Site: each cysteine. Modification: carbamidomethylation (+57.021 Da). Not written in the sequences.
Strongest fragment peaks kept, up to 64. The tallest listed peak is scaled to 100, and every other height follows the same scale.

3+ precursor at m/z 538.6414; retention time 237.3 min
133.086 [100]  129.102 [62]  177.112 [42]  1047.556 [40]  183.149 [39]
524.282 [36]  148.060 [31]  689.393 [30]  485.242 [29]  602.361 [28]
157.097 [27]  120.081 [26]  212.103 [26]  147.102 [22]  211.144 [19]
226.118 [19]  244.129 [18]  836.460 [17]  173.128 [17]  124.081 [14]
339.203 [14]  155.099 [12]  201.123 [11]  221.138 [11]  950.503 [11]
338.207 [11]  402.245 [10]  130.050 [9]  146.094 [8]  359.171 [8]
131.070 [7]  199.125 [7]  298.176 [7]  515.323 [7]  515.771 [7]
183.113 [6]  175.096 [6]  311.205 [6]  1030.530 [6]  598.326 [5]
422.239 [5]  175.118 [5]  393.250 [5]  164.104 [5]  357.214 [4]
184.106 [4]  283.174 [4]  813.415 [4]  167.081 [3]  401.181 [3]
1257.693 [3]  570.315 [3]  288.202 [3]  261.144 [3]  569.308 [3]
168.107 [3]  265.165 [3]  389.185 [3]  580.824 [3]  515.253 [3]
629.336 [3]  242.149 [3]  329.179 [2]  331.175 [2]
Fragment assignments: 129.102 -> a2; 1047.556 -> y10; 524.282 -> y10++; 157.097 -> b2; 226.118 -> b3-H2O; 244.129 -> b3; 339.203 -> b4-H2O; 298.176 -> internal-SLP; 515.771 -> y10-NH3++; 1030.530 -> y10-NH3; 357.214 -> b4; 1257.693 -> y12; 580.824 -> y11++; 629.336 -> y6-NH3
Ranked matches: {"VGSLPLEKGSPVTTTK": "90%"}
PTMs: none
Calculated monoisotopic mass: 1612.9036 Da
Precursor mass error: -0.8 ppm
Share of listed intensity explained: 28%
Bonds covered: 5 of 15
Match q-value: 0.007
Measured neutral mass: 1612.902 Da
Order taken from the database: V1-G2, E7-K16

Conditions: Organism(s): Homo sapiens. Recorded for this sample: strain: SUM159; material: cancer cells; resistance: MZ1-resistant; extract: total proteome. The digestion used trypsin. Note that fragmentation was by HCD.